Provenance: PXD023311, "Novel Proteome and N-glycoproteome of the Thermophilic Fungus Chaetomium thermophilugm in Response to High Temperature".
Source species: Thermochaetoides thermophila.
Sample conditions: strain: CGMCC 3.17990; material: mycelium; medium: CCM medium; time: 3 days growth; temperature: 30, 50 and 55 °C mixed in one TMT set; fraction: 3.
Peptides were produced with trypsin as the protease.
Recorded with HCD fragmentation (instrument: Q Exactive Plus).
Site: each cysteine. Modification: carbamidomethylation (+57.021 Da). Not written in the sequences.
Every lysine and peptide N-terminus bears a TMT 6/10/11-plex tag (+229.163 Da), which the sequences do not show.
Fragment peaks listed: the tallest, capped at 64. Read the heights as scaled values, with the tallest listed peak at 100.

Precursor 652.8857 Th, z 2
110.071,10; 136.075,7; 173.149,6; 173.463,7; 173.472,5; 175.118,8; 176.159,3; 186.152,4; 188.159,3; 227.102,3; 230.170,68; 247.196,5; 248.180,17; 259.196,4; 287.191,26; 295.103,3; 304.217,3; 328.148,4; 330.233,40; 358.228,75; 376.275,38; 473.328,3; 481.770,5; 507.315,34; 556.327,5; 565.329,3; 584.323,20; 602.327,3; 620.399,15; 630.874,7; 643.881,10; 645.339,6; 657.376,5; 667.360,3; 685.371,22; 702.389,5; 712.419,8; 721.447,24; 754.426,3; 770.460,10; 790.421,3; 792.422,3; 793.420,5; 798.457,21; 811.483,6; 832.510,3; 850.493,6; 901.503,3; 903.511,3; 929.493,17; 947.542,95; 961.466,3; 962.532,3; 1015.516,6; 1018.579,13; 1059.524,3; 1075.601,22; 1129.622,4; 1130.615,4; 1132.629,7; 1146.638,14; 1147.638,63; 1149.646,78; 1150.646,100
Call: GAPETIMK, 99%
Formula: C52[13C]8H103N11[15N]2O16S
Precursor mass error: -0.5 ppm
Intensity explained: 55%
Cleavages seen: 7 of 7
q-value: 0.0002
Protein: Cation-transporting ATPase-like protein (CTHT_0032200, G0S4Z4)
Position in protein: 645-652
Protein's organism: Chaetomium thermophilum
Residues the ladder does not order: none
Fragment ions:
mz,ion
947.542,y(6)
358.228,b(2)
230.170,intact tag
330.233,a(2)
376.275,y(1)
507.315,y(2)
287.191,b(1)
721.447,y(4)
685.371,b(5)
798.457,b(6)
584.323,b(4)
929.493,b(7)
620.399,y(3)
1018.579,y(7)
643.881,parent-H2O++
770.460,a(6)
850.493,y(5)
657.376,a(5)
556.327,a(4)
259.196,a(1)
328.148,internal PET
901.503,a(7)
227.102,internal PE
667.360,b(5)-H2O